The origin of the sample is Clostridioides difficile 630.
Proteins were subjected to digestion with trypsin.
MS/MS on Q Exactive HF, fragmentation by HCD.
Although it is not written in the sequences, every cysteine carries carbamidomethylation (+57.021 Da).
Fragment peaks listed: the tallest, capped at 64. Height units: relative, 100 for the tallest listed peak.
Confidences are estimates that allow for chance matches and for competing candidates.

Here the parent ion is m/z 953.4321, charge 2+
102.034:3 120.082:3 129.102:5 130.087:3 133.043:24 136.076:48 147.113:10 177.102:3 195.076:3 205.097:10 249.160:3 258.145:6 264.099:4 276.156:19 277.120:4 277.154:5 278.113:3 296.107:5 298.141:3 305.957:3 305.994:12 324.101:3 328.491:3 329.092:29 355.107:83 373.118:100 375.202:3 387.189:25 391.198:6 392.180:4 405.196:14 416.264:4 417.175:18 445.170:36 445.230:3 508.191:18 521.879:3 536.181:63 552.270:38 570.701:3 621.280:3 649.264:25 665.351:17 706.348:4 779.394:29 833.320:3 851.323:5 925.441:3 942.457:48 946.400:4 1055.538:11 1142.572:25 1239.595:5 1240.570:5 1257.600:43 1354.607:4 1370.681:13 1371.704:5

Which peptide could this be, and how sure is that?
(-17.03)-QTCYLDSLYNLFEEK
Chance of being right: 99%

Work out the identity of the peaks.
120.082 imm F
129.102 y1-H2O
130.087 y1-NH3
133.043 imm C(cam)
136.076 imm Y
147.113 y1
195.076 b2-H2O
249.160 int(YL-CO)
258.145 y2-H2O
276.156 y2
277.120 int(FE)
277.154 int(YL)
278.113 int(YN)
296.107 int(CY-CO)
324.101 int(CY)
355.107 b3-H2O
373.118 b3
375.202 int(NLF)
387.189 y3-H2O
391.198 int(LYN)
392.180 int(YLD)
405.196 y3
536.181 b4
552.270 y4
649.264 b5
665.351 y5
779.394 y6
833.320 b7-H2O
851.323 b7
942.457 y7
946.400 b8-H2O
1055.538 y8
1142.572 y9
1239.595 y10-H2O
1240.570 y10-NH3
1257.600 y10
1354.607 b11
1370.681 y11